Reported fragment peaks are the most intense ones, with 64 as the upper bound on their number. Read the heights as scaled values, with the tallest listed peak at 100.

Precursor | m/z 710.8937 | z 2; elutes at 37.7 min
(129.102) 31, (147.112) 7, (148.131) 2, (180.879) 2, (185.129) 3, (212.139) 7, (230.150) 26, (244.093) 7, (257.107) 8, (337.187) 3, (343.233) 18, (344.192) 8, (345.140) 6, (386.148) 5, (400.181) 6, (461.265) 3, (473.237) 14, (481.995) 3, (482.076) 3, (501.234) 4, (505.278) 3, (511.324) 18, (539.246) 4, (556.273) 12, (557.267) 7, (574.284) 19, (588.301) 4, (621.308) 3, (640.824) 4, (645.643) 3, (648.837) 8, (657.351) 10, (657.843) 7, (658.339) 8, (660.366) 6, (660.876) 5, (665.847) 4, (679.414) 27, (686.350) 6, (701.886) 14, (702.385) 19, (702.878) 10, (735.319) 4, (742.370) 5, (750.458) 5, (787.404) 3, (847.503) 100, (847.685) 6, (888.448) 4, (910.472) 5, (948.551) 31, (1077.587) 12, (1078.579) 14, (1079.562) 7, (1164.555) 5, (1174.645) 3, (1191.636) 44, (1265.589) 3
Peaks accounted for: 147.112 y1 +K; 343.233 y3 +PV; 511.324 y5 +PA; 679.414 y7 +PA; 750.458 y8 +A; 847.503 y9 +P; 948.551 y10 +T; 1077.587 y11 +E; 1191.636 y12 +N; 660.366 y13^2+ +K; 230.150 b2 +TK; 344.192 b3 +N; 473.237 b4 +E; 574.284 b5 +T; 742.370 b7 +PA; 910.472 b9 +PA; 588.301 b12^2+ +PAP; 129.102 y1-18; 212.139 b2-18; 556.273 b5-18; 701.886 p-18^2+; 702.385 p-17^2+; 244.093 NE internal; 337.187 PAPA internal; 345.140 NET internal; 505.278 PAPAPA internal
ID: TKNETPAPAPAPVK [very high]
Matched intensity: 73% | Backbone bonds with an ion: 11 of 13 | Precursor neutral mass: 1419.773 Da

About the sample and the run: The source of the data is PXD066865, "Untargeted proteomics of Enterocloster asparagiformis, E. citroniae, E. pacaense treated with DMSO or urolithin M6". Conditions of this sample: material: cell lysate; treatment: vehicle (DMSO); time: 4 h. Enzyme used for proteolysis: trypsin. Source instrument: Orbitrap Fusion.